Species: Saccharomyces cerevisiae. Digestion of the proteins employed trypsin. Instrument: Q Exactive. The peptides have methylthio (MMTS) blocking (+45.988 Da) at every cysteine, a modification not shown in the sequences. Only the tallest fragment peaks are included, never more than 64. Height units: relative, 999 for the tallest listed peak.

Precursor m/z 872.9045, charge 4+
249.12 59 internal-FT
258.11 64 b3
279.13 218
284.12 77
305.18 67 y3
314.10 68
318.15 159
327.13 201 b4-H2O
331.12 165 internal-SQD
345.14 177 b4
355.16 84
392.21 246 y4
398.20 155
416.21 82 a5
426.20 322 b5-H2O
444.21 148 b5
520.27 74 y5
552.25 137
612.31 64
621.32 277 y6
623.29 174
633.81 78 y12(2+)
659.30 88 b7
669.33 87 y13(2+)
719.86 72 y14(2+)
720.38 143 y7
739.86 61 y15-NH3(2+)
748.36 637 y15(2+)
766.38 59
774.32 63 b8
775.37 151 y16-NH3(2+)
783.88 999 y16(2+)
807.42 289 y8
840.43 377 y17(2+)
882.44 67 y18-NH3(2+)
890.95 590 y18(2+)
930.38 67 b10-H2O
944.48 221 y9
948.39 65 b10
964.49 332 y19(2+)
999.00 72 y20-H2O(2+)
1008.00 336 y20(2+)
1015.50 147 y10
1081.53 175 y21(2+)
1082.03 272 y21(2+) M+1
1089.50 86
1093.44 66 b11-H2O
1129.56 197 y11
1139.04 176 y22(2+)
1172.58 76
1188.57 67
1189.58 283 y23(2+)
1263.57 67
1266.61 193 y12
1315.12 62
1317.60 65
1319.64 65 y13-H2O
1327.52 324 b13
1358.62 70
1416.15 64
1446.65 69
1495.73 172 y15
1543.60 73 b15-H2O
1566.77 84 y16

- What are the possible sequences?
    AAN[Deamidated]SVSQDSSYTDFSFTIAGTAHNAHSVTQSASK | highly likely, 95%

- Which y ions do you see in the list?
  y3, y4, y5, y6, y7, y8, y9, y10, y11, y12, y13, y14, y15, y16, y17, y18, y19, y20, y21, y22 and y23.